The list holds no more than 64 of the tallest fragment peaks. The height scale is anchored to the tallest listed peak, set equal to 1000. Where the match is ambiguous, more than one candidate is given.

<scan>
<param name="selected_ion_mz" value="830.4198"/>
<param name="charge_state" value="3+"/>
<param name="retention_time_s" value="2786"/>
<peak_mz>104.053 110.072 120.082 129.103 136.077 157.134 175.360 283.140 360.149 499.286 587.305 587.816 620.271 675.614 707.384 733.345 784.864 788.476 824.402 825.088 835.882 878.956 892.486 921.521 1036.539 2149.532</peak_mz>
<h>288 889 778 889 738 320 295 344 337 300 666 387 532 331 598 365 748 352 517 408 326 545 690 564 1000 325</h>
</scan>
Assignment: [-17.0265]-QLEEHILHDAFHDTLTGLFNR (prob. 90%)
Modifications: cyclisation to pyroglutamate on the N-terminus
Molecular formula: C112H165N31O34
Precursor mass error: +9.7 ppm
Intensity explained: 53%
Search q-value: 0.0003
Order taken from the database: Q1-H5, L7-F11, T14-L15, T16-R21
Assignments: y6 (707.384), y8 (921.521), y9 (1036.539), y10++ (587.305), y15++ (878.956), b5 (620.271), b6 (733.345), b13++ (784.864), parent-H2O+++ (824.402), imm H (110.072), imm F (120.082)

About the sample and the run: Recorded for this sample: material: cells; genotype: wild type; treatment: electron donor: methanol; dose: 20 mM; medium: sulfate basal medium with cobalt and vitamin B12; time: mid-exponential phase. Digest: trypsin. Fragment spectra were generated by HCD and measured on Orbitrap Exploris 480.